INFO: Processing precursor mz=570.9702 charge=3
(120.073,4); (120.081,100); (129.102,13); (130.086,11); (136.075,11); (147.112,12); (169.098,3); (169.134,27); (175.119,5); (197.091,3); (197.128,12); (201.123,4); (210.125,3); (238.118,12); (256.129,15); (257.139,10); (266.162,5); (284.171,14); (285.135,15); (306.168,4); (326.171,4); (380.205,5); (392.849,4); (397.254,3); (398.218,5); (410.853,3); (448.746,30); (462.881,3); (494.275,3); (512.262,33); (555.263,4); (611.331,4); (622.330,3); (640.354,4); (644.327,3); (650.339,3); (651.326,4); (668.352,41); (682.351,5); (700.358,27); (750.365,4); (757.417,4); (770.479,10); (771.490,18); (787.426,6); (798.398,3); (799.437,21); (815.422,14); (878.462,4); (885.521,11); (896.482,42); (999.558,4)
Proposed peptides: {"HFLNVGFPVESSLHK": "99%"}
PTMs: none
Elemental formula: C80H119N21O21
Monoisotopic mass: 1709.8889 Da
Share of listed intensity explained: 79%
Species: Saccharomyces cerevisiae
Ions assigned:
(120.073,4) unknown; (120.081,100) imm(F); (129.102,13) y1-H2O; (130.086,11) y1-NH3; (136.075,11) unknown; (147.112,12) y1; (169.098,3) unknown; (169.134,27) int PV-CO; (175.119,5) unknown; (197.091,3) unknown; (197.128,12) int PV; (201.123,4) int SL; (210.125,3) unknown; (238.118,12) unknown; (256.129,15) unknown; (257.139,10) a2; (266.162,5) y2-H2O; (284.171,14) y2; (285.135,15) b2; (306.168,4) b5++; (326.171,4) b6-NH3++; (380.205,5) b3-H2O; (392.849,4) unknown; (397.254,3) y3; (398.218,5) b3; (410.853,3) unknown; (448.746,30) y8++; (462.881,3) unknown; (494.275,3) unknown; (512.262,33) b4; (555.263,4) unknown; (611.331,4) b5; (622.330,3) unknown; (640.354,4) a6; (644.327,3) unknown; (650.339,3) b6-H2O; (651.326,4) b6-NH3; (668.352,41) b6; (682.351,5) y6-H2O; (700.358,27) y6; (750.365,4) unknown; (757.417,4) unknown; (770.479,10) unknown; (771.490,18) unknown; (787.426,6) y14++; (798.398,3) b7-NH3; (799.437,21) y7; (815.422,14) b7; (878.462,4) y8-H2O; (885.521,11) unknown; (896.482,42) y8; (999.558,4) unknown

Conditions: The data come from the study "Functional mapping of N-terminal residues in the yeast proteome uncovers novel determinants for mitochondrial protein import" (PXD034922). Organism(s): Saccharomyces cerevisiae. Experimental condition: strain: BY4741; material: cells; genotype: ARD1-protein A tagged; treatment: bait Ard1p (NatA); extract: IgG affinity purification of translating ribosomes (sel-TRAP). Proteins were proteolysed with trypsin. Fragmentation: HCD; instrument: Q Exactive.